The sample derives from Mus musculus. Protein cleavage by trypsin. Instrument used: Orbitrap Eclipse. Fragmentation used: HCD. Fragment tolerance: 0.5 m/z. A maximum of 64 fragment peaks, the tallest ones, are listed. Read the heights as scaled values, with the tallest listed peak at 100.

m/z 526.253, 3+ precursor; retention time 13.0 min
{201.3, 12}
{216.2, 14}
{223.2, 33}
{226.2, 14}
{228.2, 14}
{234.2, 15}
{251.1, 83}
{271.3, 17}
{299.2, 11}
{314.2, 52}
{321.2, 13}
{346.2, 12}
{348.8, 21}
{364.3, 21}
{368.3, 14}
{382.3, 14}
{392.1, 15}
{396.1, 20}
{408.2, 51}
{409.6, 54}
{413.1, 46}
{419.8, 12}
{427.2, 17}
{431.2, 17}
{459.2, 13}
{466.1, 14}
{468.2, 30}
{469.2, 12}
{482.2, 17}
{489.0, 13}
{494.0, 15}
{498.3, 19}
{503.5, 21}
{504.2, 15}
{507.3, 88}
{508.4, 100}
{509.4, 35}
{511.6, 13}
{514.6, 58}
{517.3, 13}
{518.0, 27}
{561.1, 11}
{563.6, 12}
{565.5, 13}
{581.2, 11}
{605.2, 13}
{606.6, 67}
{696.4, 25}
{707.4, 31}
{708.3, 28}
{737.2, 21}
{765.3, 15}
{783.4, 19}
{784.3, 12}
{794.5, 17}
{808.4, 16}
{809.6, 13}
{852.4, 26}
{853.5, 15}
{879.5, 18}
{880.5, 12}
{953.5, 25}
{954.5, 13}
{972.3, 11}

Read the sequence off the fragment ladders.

Precursor record: m/z 526.253 | charge 3+ | neutral mass 1575.737 Da.

From the C-terminus, the y series, with water plus one proton (19.018) as its origin:
y2 234.2: +215.2 = a mass that would fit K/Q + S, or N + T
y3 321.2: +87.0 = S
y4 408.2: +87.0 = S
y5 507.3: +99.1 = V
y6 606.6: +99.3 = V
y7 707.4: +100.8 = T
y8 794.5: +87.1 = S
From the last y ion to the whole peptide (MH+): 782.2 = a stretch of undetermined residues

b series, N-terminal residue first, counted from a proton (1.007):
b2 251.1: +250.1 = a mass that would fit H + L/I, or S + Y
b4 466.1: +215.0 = a mass that would fit K/Q + S, or N + T
b5 581.2: +115.1 = D
b6 696.4: +115.2 = D
b7 783.4: +87.0 = S

Putting the steps together: (250.1 Da)(215.0 Da)DDSSTVVSS(215.2 Da). This is not a full sequence.

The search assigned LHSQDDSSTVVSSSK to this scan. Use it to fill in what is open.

LH accounts for the 250.1 gap (calc. 250.143).
SQ accounts for the 215.0 gap (calc. 215.091).
SK accounts for the 215.2 gap (calc. 215.127).
The whole peptide comes to 1575.738 Da, against 1575.737 measured.

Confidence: confident
Marked peaks:
y2 +SK 234.2
y3 +S 321.2
y4 +S 408.2
y5 +V 507.3
y6 +V 606.6
y7 +T 707.4
y8 +S 794.5
b2 +LH 251.1
b4 +SQ 466.1
b5 +D 581.2
b6 +D 696.4
b6^2+ 348.8
b7 +S 783.4
y2-H2O 216.2
a2 223.2
b7 M+1 784.3